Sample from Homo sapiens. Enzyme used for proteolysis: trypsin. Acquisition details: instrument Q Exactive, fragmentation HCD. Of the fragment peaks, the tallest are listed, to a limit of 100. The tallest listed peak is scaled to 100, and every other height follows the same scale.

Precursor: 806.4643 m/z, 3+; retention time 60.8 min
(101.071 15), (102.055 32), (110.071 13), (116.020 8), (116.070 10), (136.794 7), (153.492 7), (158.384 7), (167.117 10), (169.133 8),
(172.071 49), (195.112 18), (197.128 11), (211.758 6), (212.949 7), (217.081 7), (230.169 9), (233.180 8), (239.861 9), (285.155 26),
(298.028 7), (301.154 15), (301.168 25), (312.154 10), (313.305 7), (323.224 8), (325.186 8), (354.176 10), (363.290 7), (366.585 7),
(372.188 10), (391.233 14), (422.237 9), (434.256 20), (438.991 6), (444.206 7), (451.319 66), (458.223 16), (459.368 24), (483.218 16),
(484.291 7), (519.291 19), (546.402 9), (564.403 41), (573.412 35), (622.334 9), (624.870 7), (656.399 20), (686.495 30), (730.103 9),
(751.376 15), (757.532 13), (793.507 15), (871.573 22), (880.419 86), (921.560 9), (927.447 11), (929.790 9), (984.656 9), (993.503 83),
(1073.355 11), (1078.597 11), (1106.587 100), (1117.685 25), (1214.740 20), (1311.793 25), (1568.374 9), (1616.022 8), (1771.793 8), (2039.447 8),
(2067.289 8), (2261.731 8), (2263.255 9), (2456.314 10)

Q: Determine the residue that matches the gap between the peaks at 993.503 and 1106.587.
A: Peak-to-peak difference 113.084; matches leucine or isoleucine (L/I), residue mass 113.084.

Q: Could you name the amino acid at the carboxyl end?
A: It is lysine (K).

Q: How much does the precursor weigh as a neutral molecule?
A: It is 2416.371 Da, since (m/z − 1.00728) × 3 gives that value.

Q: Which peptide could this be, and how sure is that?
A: (+304.21)-ETSEELLPPPVQTQIK(+304.21) - near certain, 99%

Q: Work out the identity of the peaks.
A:
m/z 451.319: y1
m/z 564.403: y2
m/z 793.507: y4
m/z 921.560: y5
m/z 1117.685: y7
m/z 1214.740: y8
m/z 1311.793: y9
m/z 656.399: y9^2
m/z 434.256: b1
m/z 622.334: b3
m/z 751.376: b4
m/z 880.419: b5
m/z 993.503: b6
m/z 1106.587: b7
m/z 1078.597: a7
m/z 167.117: int PP-28
m/z 169.133: int PV-28
m/z 195.112: int PP
m/z 197.128: int PV
m/z 217.081: int SE
m/z 325.186: int PVQ
m/z 391.233: int PPPV
m/z 422.237: int PPVQ
m/z 519.291: int PPPVQ
m/z 101.071: imm. Q
m/z 102.055: imm. E

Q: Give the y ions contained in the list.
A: y1, y2, y4, y5, y7, y8 and y9.

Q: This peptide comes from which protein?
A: NADH dehydrogenase [ubiquinone] 1 alpha subcomplex assembly factor 2 (NDUFAF2, Q8N183), residues 115 to 130.

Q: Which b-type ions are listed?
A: b1, b3, b4, b5, b6 and b7.